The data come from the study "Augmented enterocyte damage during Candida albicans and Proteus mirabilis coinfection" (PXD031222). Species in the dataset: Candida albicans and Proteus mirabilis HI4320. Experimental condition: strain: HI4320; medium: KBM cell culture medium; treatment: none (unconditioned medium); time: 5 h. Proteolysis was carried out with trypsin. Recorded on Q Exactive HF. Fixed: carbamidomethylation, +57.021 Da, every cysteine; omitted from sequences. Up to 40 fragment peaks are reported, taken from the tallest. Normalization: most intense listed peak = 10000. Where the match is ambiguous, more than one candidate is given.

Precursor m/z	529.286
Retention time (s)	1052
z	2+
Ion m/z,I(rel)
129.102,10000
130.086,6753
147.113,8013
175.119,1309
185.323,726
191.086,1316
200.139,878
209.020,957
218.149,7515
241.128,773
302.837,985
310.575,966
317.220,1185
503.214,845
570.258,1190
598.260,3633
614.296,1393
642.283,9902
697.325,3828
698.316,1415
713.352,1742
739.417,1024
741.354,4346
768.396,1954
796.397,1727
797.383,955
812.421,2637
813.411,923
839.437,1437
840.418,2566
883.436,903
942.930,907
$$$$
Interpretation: [Delta:H(2)C(2)]-TRDNEVVAK
Reliability: 70%
Observed mass: 1056.557 Da
Annotation: 147.113: y1, 218.149: y2, 317.220: y3, 642.283: b5, 741.354: b6, 840.418: b7, 129.102: y1-H2O, 130.086: y1-NH3, 200.139: y2-H2O, 713.352: a6, 812.421: a7